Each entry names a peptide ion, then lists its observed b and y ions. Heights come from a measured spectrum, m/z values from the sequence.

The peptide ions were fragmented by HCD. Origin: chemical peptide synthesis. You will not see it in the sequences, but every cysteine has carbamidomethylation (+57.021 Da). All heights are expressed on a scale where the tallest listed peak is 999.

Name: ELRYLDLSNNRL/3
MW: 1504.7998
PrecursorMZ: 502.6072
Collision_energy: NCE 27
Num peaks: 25
132.102 24 y1
243.134 14 b2
258.648 35 y4²⁺
288.203 20 y2
302.164 77 y5²⁺
338.195 9 b5²⁺
358.706 45 y6²⁺
395.708 33 b6²⁺
399.235 16 b3
402.246 163 y3
452.250 21 b7²⁺
472.762 8 y8²⁺
495.766 24 b8²⁺
516.289 602 y4
562.298 36 b4
603.321 999 y5
632.344 73 y10²⁺
675.382 59 b5
687.860 12 b11²⁺
688.886 26 y11²⁺
716.405 153 y6
790.409 605 b6
831.432 108 y7
903.493 120 b7
990.525 16 b8

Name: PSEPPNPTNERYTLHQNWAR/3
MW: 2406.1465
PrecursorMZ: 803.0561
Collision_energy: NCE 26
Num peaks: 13
185.092 117 b2
314.135 288 b3
406.202 51 y6²⁺
411.187 83 b4
622.283 68 b6
672.850 42 y10²⁺
742.344 95 b13²⁺
893.443 248 y14²⁺
950.464 82 y15²⁺
998.990 375 y16²⁺
1047.517 999 y17²⁺
1112.038 227 y18²⁺
1155.554 199 y19²⁺

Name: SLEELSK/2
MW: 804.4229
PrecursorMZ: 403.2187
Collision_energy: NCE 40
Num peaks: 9
147.113 333 y1
201.123 287 b2
234.145 999 y2
330.166 28 b3
347.229 321 y3
459.209 17 b4
476.271 119 y4
605.314 238 y5
718.398 17 y6

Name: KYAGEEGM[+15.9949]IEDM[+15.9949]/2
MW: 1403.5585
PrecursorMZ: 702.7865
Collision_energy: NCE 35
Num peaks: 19
166.053 999 y1
281.080 818 y2
292.166 47 b2
339.658 7 b6²⁺
363.203 83 b3
368.169 23 b7²⁺
410.123 60 y3
420.224 22 b4
441.687 57 b8²⁺
498.229 17 b9²⁺
523.207 39 y4
549.267 96 b5
678.309 92 b6
727.264 11 y6
735.331 141 b7
882.366 218 b8
995.450 89 b9
1124.493 60 b10
1239.520 46 b11

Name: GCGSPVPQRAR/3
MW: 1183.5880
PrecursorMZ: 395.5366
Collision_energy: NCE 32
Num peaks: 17
175.119 76 y1
218.059 120 b2
246.156 18 y2
265.662 2 y4²⁺
275.081 16 b3
314.188 350 y5²⁺
362.113 6 b4
363.722 57 y6²⁺
402.257 8 y3
412.248 472 y7²⁺
455.764 176 y8²⁺
484.275 999 y9²⁺
530.316 10 y4
564.291 2 y10²⁺
627.369 264 y5
726.437 17 y6
823.490 18 y7

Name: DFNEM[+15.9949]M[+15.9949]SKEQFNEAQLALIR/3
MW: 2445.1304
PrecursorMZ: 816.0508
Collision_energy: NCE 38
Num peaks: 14
175.119 999 y1
263.103 247 b2
288.203 230 y2
377.146 91 b3
401.287 254 y3
472.324 542 y4
506.188 55 b4
585.408 503 y5
713.467 529 y6
784.504 728 y7
913.547 279 y8
1027.589 392 y9
1174.658 225 y10
1302.716 91 y11

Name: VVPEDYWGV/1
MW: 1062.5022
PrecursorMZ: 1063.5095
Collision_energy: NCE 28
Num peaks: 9
361.187 62 y3
524.250 42 y4
540.266 27 b5
639.277 19 y5
703.330 165 b6
865.373 999 y7
889.409 133 b7
946.430 68 b8
964.441 24 y8

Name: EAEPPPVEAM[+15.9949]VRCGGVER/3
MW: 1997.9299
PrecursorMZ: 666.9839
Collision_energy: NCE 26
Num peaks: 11
175.119 10 y1
201.087 76 b2
330.130 65 b3
540.258 6 y9²⁺
575.776 57 y10²⁺
640.298 76 y11²⁺
689.832 28 y12²⁺
738.358 401 y13²⁺
786.885 574 y14²⁺
835.411 999 y15²⁺
899.932 94 y16²⁺

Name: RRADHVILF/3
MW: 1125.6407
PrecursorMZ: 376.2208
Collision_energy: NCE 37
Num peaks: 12
157.108 9 b2²⁺
166.086 279 y1
250.140 999 b4²⁺
279.170 46 y2
313.210 28 b2
318.670 882 b5²⁺
368.204 416 b6²⁺
384.247 14 b3
424.746 71 b7²⁺
499.274 255 b4
636.332 151 b5
735.401 29 b6

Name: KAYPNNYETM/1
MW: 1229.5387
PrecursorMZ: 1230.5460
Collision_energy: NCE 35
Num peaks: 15
150.058 54 y1
200.139 50 b2
251.106 126 y2
363.203 451 b3
380.149 58 y3
460.255 61 b4
543.212 72 y4
574.298 268 b5
657.255 89 y5
688.341 261 b6
851.405 248 b7
868.351 999 y7
980.447 259 b8
1031.414 311 y8
1081.495 113 b9

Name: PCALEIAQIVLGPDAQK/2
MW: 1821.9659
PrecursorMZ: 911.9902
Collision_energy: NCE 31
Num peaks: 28
147.113 64 y1
258.091 576 b2
275.171 72 y2
329.128 874 b3
346.208 130 y3
442.212 495 b4
461.235 21 y4
558.288 311 y5
571.254 779 b5
615.310 999 y6
684.339 394 b6
728.394 593 y7
755.376 190 b7
827.462 488 y8
883.434 270 b8
940.546 299 y9
996.518 180 b9
1068.605 236 y10
1095.587 164 b10
1139.642 701 y11
1208.671 80 b11
1252.726 349 y12
1265.692 20 b12
1381.769 279 y13
1477.772 19 b14
1494.853 128 y14
1565.890 146 y15
1725.920 19 y16

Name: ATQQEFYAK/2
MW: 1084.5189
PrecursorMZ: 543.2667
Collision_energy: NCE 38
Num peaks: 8
147.113 999 y1
173.092 266 b2
218.150 793 y2
381.213 562 y3
528.282 494 y4
657.324 339 y5
785.383 240 y6
913.441 130 y7

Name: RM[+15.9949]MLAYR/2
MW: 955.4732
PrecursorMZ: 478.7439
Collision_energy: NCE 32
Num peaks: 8
175.119 999 y1
409.219 94 y3
435.184 49 b3
522.303 136 y4
548.268 134 b4
619.305 363 b5
782.369 182 b6
800.379 162 y6